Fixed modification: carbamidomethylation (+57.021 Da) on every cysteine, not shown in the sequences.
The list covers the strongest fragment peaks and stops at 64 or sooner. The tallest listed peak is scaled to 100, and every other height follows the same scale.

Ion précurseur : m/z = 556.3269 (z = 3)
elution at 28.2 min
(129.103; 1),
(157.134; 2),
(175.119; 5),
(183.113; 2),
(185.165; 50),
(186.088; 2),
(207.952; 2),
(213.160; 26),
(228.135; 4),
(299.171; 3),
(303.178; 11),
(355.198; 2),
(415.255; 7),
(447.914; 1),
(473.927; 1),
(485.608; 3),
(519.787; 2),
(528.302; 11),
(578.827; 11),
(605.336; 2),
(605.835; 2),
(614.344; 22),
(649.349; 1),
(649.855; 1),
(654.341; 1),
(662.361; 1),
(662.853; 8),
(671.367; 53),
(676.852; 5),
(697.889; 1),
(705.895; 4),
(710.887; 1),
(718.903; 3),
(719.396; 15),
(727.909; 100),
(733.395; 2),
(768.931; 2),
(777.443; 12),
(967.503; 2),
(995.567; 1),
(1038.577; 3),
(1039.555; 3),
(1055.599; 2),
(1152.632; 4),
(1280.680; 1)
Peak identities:
175.119,y1
303.178,y2
415.255,y6^2+
1055.599,y8
528.302,y8^2+
578.827,y9^2+
614.344,y10^2+
671.367,y11^2+
447.914,y11^3+
727.909,y12^2+
485.608,y12^3+
777.443,y13^2+
213.160,b2
1038.577,y8-17
519.787,y8-17^2+
605.336,y10-18^2+
605.835,y10-17^2+
662.361,y11-18^2+
662.853,y11-17^2+
718.903,y12-18^2+
719.396,y12-17^2+
768.931,y13-17^2+
185.165,a2
186.088,internal NA
228.135,internal LN
299.171,internal LNA
355.198,internal PEK
Proposed peptide: IVLNATPEKRIEQR
Chance of being right: 50%
Next best: LVLNATPEKRIEQR [50%]
Observed mass: 1665.959 Da

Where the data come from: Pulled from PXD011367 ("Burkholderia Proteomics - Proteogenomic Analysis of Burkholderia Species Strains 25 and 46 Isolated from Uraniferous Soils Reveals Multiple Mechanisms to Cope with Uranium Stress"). In terms of species, the sample is from Burkholderia sp. H5.7(2011). The sample: strain: SRS-46; genome: SAMN08567954; material: cells; treatment: uranyl nitrate; dose: 1000 µM uranium; time: 1 day; medium: 4 M medium with 0.04% yeast extract. Protease for the digest: trypsin. Recorded on Q Exactive.